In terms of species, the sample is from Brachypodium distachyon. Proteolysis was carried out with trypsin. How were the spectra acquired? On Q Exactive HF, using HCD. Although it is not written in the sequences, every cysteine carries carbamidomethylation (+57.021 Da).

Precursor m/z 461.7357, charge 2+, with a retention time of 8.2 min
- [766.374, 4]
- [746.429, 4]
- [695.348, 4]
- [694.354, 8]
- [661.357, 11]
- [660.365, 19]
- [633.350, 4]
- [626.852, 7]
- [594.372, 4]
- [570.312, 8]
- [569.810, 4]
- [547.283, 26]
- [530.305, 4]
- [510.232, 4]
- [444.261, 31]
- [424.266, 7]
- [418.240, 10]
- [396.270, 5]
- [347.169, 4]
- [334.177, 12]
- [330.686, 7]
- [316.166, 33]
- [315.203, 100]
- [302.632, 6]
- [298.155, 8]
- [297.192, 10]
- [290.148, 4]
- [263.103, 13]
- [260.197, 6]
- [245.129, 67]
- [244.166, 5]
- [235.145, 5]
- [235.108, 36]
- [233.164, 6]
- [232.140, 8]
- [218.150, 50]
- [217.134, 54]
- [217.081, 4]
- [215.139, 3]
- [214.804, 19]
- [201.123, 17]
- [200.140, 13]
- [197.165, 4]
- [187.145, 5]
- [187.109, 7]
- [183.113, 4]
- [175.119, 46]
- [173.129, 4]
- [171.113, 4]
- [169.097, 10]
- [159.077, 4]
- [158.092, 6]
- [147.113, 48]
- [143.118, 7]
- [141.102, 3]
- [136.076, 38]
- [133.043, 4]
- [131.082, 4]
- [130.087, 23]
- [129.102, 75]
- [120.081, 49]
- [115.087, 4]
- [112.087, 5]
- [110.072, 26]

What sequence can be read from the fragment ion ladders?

Precursor neutral mass is 921.457 Da (m/z 461.7357, charge state 2+).

Start at 19.018 (water plus a proton) and follow the y series from the C-terminus:
y1 175.119: +156.101 = R
y2 290.148: +115.029 = D
y3 418.240: +128.092 = K
y4 547.283: +129.043 = E
y5 660.365: +113.082 = L/I
Remaining mass between the last y ion and MH+: 262.10 = a gap that fits D + F, or M + M (order open)

Result: [262.10]LEKDR, incomplete where a mass is shown. Read L as L or I.

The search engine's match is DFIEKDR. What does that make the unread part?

The gap of 262.10 is DF, calculated 262.095.
Its calculated mass is 921.456 Da, and the precursor gives 921.457.

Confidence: 98%
Interpreted peaks:
imm. R-17: 112.087
imm. F: 120.081
y1-17: 158.092
y1: 175.119
a2: 235.108
b2: 263.103
y2: 290.148
y5^2: 330.686
y3: 418.240
y4: 547.283
y5: 660.365